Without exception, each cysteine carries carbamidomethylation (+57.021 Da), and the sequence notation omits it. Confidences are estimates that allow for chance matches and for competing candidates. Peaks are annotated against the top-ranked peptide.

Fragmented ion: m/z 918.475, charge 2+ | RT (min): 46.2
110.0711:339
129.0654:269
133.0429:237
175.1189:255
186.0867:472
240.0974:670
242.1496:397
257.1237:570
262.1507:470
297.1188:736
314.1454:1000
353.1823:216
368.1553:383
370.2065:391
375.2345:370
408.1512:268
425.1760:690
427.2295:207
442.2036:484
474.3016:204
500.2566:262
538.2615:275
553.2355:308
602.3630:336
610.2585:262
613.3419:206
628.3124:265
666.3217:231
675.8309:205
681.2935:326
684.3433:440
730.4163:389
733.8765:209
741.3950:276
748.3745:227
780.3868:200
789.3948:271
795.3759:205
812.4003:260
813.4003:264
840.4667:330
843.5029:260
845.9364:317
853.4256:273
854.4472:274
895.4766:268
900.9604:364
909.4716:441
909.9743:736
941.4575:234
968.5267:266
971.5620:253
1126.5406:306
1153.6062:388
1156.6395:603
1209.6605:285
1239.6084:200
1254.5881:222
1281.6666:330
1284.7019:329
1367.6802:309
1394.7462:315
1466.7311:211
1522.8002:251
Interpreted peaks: none made
Interpretation: no confident match

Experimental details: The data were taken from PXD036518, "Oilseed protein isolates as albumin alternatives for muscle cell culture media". Sample details: organism: Brassica napus; material: rapeseed protein isolate; extract: alkaline extraction, acid precipitation, soluble at pH 7.2, ultrafiltration 3 kDa. Cleaved with trypsin. Acquisition: HCD on Orbitrap Exploris 480.